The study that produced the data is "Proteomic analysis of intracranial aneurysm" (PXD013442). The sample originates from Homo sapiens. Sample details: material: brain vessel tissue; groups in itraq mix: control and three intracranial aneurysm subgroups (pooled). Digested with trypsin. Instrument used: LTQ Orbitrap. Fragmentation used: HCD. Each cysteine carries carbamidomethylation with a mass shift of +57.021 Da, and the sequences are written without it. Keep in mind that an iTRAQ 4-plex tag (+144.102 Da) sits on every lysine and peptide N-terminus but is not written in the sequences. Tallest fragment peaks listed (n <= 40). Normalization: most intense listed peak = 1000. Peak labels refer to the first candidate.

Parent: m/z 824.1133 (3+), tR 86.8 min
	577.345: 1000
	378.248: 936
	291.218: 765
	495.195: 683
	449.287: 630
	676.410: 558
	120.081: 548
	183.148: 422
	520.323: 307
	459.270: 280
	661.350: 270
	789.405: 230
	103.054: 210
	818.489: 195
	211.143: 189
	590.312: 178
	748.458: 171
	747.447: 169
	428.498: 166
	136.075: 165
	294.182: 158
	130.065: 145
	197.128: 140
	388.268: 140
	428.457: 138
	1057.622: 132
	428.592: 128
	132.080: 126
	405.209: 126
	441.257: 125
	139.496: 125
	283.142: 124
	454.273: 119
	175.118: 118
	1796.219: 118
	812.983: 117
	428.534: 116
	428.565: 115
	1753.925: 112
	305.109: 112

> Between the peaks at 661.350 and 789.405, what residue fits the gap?
Observed difference: 128.055. Matching residue: glutamine (Q). Residue mass: 128.059.

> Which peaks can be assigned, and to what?
y1: 291.218
y2: 378.248
y3: 449.287
y4: 520.323
y5: 577.345
y6: 676.410
y7: 747.447
y8: 818.489
b3: 459.270
b4: 590.312
b5: 661.350
b6: 789.405
b3-H2O: 441.257
PL-CO internal: 183.148
PL internal: 211.143
imm F: 120.081
imm Y: 136.075

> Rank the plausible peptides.
VSQMAQYFEPLTLAAVGAASK
ID confidence: confident

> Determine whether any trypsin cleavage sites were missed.
Missed cleavages: none.

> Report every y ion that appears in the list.
y1, y2, y3, y4, y5, y6, y7 and y8.